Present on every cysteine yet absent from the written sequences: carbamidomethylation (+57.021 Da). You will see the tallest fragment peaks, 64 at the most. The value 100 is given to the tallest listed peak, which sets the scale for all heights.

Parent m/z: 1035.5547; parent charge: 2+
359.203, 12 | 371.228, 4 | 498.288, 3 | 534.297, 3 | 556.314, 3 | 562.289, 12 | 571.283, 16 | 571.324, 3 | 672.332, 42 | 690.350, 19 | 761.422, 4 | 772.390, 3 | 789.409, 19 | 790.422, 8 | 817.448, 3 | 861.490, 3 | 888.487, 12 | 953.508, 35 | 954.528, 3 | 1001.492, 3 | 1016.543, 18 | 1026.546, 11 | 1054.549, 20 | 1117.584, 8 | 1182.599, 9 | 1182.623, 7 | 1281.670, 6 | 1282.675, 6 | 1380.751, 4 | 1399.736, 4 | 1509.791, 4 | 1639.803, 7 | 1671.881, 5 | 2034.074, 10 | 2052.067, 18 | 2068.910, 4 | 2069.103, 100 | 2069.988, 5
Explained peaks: 359.203 (y3) | 571.283 (y5) | 672.332 (y6) | 953.508 (y9) | 1054.549 (y10) | 1182.623 (y11) | 1281.670 (y12) | 1380.751 (y13) | 1671.881 (y15) | 562.289 (b5) | 690.350 (b6) | 789.409 (b7) | 888.487 (b8) | 1016.543 (b9) | 1117.584 (b10) | 772.390 (b7-NH3) | 761.422 (a7) | 1026.546 (prec-H2O^2) | 1282.675 (y12 M+1)
Rank 1: VADIYQVVQTPAITPDPSR, confident
Modifications: none | Calculated mass: 2069.0793 Da | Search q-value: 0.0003 | Order not fixed by the main ion series: V1-I4, P11-I13, P15-D16, P17-R19

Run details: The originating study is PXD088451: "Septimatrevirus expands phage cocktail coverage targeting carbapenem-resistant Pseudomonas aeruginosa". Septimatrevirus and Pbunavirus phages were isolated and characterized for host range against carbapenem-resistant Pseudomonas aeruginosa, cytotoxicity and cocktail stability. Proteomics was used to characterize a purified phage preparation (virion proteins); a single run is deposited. Digestion was done with trypsin. The measurements were made on timsTOF HT.